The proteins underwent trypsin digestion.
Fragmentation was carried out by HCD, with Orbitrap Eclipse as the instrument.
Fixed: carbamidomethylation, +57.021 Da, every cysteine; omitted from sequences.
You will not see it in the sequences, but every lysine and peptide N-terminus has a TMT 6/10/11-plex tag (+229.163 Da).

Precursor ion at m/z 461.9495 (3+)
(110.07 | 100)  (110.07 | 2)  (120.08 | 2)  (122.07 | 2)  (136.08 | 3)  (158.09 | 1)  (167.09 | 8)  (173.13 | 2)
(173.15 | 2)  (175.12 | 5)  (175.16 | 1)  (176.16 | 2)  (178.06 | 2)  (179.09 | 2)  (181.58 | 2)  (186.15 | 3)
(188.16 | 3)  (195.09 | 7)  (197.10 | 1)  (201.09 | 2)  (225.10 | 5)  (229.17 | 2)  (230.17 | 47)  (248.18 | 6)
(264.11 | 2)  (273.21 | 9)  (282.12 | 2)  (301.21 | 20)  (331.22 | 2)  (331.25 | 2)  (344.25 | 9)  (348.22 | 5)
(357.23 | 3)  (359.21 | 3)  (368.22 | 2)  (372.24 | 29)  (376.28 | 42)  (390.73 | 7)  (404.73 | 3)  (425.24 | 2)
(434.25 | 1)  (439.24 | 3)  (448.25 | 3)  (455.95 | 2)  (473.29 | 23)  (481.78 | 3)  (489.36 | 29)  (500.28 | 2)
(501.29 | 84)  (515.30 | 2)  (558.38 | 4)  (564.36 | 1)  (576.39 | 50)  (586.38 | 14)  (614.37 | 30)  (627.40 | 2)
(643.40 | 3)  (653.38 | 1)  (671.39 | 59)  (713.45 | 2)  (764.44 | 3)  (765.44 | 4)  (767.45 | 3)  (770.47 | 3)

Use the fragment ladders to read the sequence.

Precursor m/z 461.9495, charge 3+, neutral mass 1382.827 Da.

From a start of water plus a proton (19.018), the y ions read from the C-terminal end:
y1 376.28: +357.26 = K(+229.16)
y2 489.36: +113.08 = L/I
y3 576.39: +87.03 = S
y4 713.45: +137.06 = H
y5 770.47: +57.02 = G
Last y -> MH+ (whole peptide): 613.36 = an unassigned stretch

Reading from the N-terminal end, the b series starts at a proton (1.007):
b1 301.21: +300.20 = A with the terminal +229.16
b2 372.24: +71.03 = A
b3 501.29: +129.05 = E
b4 614.37: +113.08 = L/I
b5 671.39: +57.02 = G

The match is AAELGHSLK (calculated mass 1382.829 Da). These steps cannot tell L from I.

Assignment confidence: secure, 99%
Annotation: 376.28 (y_1); 489.36 (y_2); 576.39 (y_3); 713.45 (y_4); 357.23 (y_4^2+); 770.47 (y_5); 301.21 (b_1); 372.24 (b_2); 501.29 (b_3); 614.37 (b_4); 671.39 (b_5); 404.73 (b_6^2+); 448.25 (b_7^2+); 558.38 (y_3-H2O); 348.22 (y_4-H2O^2+); 653.38 (b_5-H2O); 439.24 (b_7-H2O^2+); 273.21 (a_1); 344.25 (a_2); 473.29 (a_3); 586.38 (a_4); 643.40 (a_5); 455.95 (precursor-H2O^3+); 167.09 (GH-CO internal); 195.09 (GH internal); 197.10 (HS-CO internal); 201.09 (AE internal); 225.10 (HS internal); 264.11 (GHS-H2O internal); 282.12 (GHS internal); 110.07 (imm. H); 230.17 (cleaved tag)